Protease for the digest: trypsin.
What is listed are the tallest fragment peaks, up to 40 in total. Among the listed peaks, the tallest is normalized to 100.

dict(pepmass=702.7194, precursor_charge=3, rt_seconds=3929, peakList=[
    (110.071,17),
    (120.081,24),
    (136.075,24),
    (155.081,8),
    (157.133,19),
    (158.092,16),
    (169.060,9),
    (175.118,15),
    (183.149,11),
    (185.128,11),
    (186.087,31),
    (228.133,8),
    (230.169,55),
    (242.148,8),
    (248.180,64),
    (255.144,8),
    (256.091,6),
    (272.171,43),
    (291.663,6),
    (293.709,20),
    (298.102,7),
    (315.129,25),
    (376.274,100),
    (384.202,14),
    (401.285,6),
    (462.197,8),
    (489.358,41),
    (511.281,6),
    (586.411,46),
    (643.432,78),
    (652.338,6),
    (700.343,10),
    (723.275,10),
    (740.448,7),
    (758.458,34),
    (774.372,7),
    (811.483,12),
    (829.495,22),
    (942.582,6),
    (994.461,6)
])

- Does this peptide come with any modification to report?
  The answer is yes: a TMT 6/10/11-plex tag on K18.

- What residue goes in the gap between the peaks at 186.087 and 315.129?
  That is a gap of 129.042, so it matches glutamate (E) (residue mass 129.043).

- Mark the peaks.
  - 376.274: y1
- 489.358: y2
- 586.411: y3
- 293.709: y3^2+
- 643.432: y4
- 758.458: y5
- 829.495: y6
- 942.582: y7
- 186.087: b2
- 315.129: b3
- 462.197: b4
- 774.372: b7
- 994.461: b9
- 740.448: y5-H2O
- 811.483: y6-H2O
- 169.060: b2-NH3
- 298.102: b3-NH3
- 158.092: a2
- 155.081: GP internal
- 157.133: AI-CO internal
- 185.128: AI internal
- 228.133: GVA internal
- 242.148: LQ internal
- 120.081: F immonium
- 136.075: Y immonium
- 230.169: tag ion

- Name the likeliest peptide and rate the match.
  * NAEFLQAYGVAIADGPLK[+229.1629], probability 99%

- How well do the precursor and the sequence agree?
  The calculated value is m/z 702.7193, and the resulting error is +0.2 ppm.

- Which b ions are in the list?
  b2, b3, b4, b7 and b9.

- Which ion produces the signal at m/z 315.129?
  That's b3 at m/z 315.129, in other words the first 3 residues (NAE), charge 1+.

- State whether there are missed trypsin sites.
  Zero missed sites.